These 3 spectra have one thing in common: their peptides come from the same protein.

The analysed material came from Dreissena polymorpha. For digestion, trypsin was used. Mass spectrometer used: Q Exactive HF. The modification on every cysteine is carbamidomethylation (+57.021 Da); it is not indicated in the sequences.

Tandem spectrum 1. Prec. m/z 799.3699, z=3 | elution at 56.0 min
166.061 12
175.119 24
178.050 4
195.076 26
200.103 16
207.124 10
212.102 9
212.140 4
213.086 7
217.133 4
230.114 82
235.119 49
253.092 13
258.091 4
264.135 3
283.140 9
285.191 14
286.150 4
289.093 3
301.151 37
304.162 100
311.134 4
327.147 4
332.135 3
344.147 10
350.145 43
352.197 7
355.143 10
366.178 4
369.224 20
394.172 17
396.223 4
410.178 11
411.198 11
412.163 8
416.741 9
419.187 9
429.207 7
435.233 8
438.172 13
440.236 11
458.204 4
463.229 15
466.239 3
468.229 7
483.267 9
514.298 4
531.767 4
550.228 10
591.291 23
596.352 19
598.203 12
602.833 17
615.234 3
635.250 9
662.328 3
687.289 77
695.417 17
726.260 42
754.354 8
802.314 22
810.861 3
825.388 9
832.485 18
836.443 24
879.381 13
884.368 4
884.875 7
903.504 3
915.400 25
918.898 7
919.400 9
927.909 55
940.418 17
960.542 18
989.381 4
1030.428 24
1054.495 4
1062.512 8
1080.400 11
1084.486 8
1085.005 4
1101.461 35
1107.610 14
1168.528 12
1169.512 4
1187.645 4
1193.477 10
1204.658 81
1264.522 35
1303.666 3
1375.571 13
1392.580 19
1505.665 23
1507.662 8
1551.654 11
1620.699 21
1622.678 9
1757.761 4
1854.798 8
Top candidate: TQAAGIPHDIQYADIDHMDER - 99%
Identified fragments: 175.12 -> y1, 200.10 -> int. QA, 207.12 -> int. PH-CO, 212.10 -> b2-H2O, 213.09 -> b2-NH3, 230.11 -> b2, 235.12 -> int. PH, 253.09 -> int. HD, 283.14 -> b3-H2O, 286.15 -> y2-H2O, 301.15 -> b3, 304.16 -> y2, 344.15 -> y5++, 350.15 -> int. PHD, 366.18 -> int. HDI, 411.20 -> b5-H2O, 419.19 -> y3, 429.21 -> b5, 458.20 -> y7++, 463.23 -> int. IPHD, 550.23 -> y4, 591.29 -> int. PHDIQ, 687.29 -> y5, 754.35 -> int. PHDIQY, 802.31 -> y6, 810.86 -> y13++, 879.38 -> y14++, 915.40 -> y7, 918.90 -> y15-H2O++, 919.40 -> y15-NH3++, 927.91 -> y15++, 1030.43 -> y8, 1101.46 -> y9, 1264.52 -> y10, 1375.57 -> y11-NH3, 1392.58 -> y11, 1505.67 -> y12, 1620.70 -> y13, 1757.76 -> y14, 1854.80 -> y15

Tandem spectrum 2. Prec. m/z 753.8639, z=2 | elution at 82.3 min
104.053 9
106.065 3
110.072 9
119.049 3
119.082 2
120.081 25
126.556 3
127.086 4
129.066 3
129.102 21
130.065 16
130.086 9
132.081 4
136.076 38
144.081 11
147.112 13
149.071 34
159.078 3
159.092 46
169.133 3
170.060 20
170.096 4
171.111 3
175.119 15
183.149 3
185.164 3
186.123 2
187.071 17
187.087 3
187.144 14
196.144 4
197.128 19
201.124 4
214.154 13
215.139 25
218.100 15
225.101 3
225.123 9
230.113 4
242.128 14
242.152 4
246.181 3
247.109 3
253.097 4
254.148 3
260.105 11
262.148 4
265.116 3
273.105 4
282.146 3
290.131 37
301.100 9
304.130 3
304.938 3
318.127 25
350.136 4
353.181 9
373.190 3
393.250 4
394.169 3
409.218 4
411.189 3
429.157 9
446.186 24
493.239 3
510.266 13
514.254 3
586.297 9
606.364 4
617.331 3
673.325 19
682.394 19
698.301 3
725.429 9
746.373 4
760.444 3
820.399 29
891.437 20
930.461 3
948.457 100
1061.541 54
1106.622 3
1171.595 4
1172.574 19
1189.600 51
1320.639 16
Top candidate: WMQLGAFYTFSR - 99%
Identified fragments: 104.05 -> Imm-M, 120.08 -> Imm-F, 129.07 -> int. GA, 136.08 -> Imm-Y, 159.09 -> Imm-W, 171.11 -> int. LG, 175.12 -> y1, 214.15 -> int. QL-CO, 242.15 -> int. QL, 247.11 -> int. YT-H2O, 260.11 -> int. MQ, 262.15 -> y2, 265.12 -> int. YT, 290.13 -> a2, 318.13 -> b2, 373.19 -> int. MQL, 409.22 -> y3, 429.16 -> b3-NH3, 446.19 -> b3, 493.24 -> y4-NH3, 510.27 -> y4, 586.30 -> y10-H2O++, 673.33 -> y5, 820.40 -> y6, 891.44 -> y7, 948.46 -> y8, 1061.54 -> y9, 1171.60 -> y10-H2O, 1172.57 -> y10-NH3, 1189.60 -> y10, 1320.64 -> y11

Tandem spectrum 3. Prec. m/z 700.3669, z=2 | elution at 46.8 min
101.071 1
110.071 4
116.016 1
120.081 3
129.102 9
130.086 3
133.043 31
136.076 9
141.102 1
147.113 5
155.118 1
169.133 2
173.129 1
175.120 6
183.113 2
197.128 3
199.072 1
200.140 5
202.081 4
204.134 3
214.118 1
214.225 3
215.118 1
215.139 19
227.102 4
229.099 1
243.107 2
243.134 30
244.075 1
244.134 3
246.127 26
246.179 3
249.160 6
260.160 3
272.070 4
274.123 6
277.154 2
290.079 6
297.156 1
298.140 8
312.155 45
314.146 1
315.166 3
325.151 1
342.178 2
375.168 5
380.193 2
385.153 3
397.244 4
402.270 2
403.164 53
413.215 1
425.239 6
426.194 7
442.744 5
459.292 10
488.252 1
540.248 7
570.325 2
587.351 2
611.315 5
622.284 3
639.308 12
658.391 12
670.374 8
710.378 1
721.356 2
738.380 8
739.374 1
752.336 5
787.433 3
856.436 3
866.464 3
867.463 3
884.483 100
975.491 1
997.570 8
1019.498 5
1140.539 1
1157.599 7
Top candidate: IECIPEAQGGVVK - 99%
Identified fragments: 101.07 -> Imm-Q, 129.10 -> y1-H2O, 130.09 -> y1-NH3, 133.04 -> Imm-C(cam), 147.11 -> y1, 214.12 -> int. GGV, 215.14 -> a2, 227.10 -> int. PE, 243.11 -> int. QGG, 243.13 -> b2, 246.13 -> int. CI-CO, 246.18 -> y2, 272.07 -> int. EC-H2O, 274.12 -> int. CI, 290.08 -> int. EC, 298.14 -> int. PEA, 314.15 -> int. AQGG, 342.18 -> int. QGGV, 375.17 -> a3, 385.15 -> b3-H2O, 402.27 -> y4, 403.16 -> b3, 442.74 -> y9++, 459.29 -> y5, 570.33 -> y6-NH3, 587.35 -> y6, 658.39 -> y7, 787.43 -> y8, 866.46 -> y9-H2O, 867.46 -> y9-NH3, 884.48 -> y9, 997.57 -> y10, 1157.60 -> y11

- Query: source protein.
  Maltase (DPMN_083432, A0A9D3Y8W0).